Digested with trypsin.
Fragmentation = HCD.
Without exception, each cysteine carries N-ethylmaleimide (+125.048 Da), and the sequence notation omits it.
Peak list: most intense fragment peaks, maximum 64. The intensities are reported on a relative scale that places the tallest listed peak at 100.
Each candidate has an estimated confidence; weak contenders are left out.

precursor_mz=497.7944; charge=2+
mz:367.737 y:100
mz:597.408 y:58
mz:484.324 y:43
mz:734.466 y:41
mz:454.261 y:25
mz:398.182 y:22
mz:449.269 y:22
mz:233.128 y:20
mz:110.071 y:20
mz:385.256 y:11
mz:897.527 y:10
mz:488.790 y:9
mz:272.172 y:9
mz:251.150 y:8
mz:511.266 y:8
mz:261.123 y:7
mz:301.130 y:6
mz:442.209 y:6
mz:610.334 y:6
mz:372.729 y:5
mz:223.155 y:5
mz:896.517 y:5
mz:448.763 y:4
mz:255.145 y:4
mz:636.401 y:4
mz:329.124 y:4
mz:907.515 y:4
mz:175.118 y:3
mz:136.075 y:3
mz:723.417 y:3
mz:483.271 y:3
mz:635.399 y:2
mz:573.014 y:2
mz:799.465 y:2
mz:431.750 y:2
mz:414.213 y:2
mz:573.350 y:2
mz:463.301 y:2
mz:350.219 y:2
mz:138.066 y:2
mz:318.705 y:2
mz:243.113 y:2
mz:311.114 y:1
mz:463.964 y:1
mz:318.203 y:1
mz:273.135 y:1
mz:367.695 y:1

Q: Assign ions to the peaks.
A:
- y1, 175.118
- y2, 272.172
- y3, 385.256
- y4, 484.324
- y5, 597.408
- y6, 734.466
- y6^2+, 367.737
- y7, 897.527
- y7^2+, 449.269
- b2, 261.123
- b3, 398.182
- b4, 511.266
- b5, 610.334
- b6, 723.417
- y2-NH3, 255.145
- b2-H2O, 243.113
- a2, 233.128
- a4, 483.271
- precursor-H2O^2+, 488.790
- int. HL-CO, 223.155
- int. HL, 251.150
- int. YH-CO, 273.135
- int. YH, 301.130
- int. HLV, 350.219
- int. YHL, 414.213
- int. HLVI, 463.301
- imm(H), 110.071
- imm(Y), 136.075

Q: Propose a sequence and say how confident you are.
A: PYHLVIPR [0.99]

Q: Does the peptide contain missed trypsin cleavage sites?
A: The peptide contains none.

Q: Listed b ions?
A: b2, b3, b4, b5 and b6.

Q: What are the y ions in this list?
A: y1, y2, y3, y4, y5, y6 and y7.